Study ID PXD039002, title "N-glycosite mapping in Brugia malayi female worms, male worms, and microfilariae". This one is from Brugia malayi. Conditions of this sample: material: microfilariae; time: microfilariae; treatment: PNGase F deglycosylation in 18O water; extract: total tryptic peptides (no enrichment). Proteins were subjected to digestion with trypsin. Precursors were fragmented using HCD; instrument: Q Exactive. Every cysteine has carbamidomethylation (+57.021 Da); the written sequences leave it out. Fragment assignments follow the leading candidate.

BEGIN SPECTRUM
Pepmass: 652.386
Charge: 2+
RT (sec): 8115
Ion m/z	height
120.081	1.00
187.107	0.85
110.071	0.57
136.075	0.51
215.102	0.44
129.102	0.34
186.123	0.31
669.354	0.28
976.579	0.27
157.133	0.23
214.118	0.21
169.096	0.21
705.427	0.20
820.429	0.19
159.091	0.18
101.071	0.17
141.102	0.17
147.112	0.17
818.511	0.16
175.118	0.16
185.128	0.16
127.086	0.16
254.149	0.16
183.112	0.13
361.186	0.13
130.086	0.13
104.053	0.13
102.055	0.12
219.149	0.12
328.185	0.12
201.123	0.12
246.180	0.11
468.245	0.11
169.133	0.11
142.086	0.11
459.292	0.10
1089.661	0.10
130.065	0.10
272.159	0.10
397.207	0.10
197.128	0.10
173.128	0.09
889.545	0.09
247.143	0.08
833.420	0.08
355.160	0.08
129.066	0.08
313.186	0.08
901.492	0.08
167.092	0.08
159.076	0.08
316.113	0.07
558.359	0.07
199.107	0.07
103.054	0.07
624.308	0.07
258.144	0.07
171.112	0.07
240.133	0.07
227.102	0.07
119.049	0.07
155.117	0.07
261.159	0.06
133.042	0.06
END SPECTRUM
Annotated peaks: 147.112 [y1]; 246.180 [y2]; 459.292 [y4]; 558.359 [y5]; 705.427 [y6]; 818.511 [y7]; 889.545 [y8]; 976.579 [y9]; 1089.661 [y10]; 215.102 [b2]; 328.185 [b3]; 129.102 [y1-H2O]; 130.086 [y1-NH3]; 397.207 [b4-H2O]; 468.245 [b5-H2O]; 187.107 [a2]; 254.149 [internal LSA-H2O]; 272.159 [internal LSA]; 313.186 [internal VNV]; 361.186 [internal FVN]; 120.081 [F immonium]
Likeliest peptide: DVLSAIFVNVVK (confidence 99%)
PTMs: none | Elemental formula: C61H102N14O17 | Intensity explained: 45% | Cleavages seen: 9 of 11 | Organism: Brugia malayi | Residues whose order the peaks leave open: D1-V2, N9-V10